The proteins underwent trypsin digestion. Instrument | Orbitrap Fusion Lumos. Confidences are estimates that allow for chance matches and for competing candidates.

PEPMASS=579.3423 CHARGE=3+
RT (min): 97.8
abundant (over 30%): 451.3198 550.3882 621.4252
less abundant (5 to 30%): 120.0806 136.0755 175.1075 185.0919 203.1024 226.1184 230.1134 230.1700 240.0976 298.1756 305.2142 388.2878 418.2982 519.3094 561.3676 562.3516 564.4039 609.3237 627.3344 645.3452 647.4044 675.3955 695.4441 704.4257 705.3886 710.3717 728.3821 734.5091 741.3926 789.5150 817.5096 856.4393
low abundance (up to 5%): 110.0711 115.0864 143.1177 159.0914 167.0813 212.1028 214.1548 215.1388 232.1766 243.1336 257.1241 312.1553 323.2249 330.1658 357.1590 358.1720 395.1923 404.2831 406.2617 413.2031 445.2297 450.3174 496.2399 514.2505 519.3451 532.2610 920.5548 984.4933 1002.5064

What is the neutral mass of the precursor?
Applying (m/z − 1.00728) × 3 yields 1735.005 Da.

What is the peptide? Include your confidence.
TTLESLTQQLAVK(+304.21) (prob. 0.99)

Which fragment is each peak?
a2: 175.11
b2-18: 185.09
b2: 203.10
int(TQ-18): 212.10
int(TL): 215.14
int(TQ): 230.11
int(LE): 243.13
int(QQ): 257.12
b3-18: 298.18
whole tag: 305.21
int(LES-18): 312.16
int(LES): 330.17
int(TQQ): 358.17
b4: 445.23
y1: 451.32
b5-18: 514.25
b5: 532.26
y2: 550.39
y3: 621.43
b6-18: 627.33
b6: 645.35
b7-18: 728.38
y4: 734.51
b8-18: 856.44
b9-18: 984.49
b9: 1002.51

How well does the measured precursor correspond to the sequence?
-0.1 ppm, based on a calculated m/z of 579.3423.

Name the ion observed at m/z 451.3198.
m/z 451.3198 is due to y1, that is, the last residue (K), charge 1+.

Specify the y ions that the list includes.
y1, y2, y3 and y4.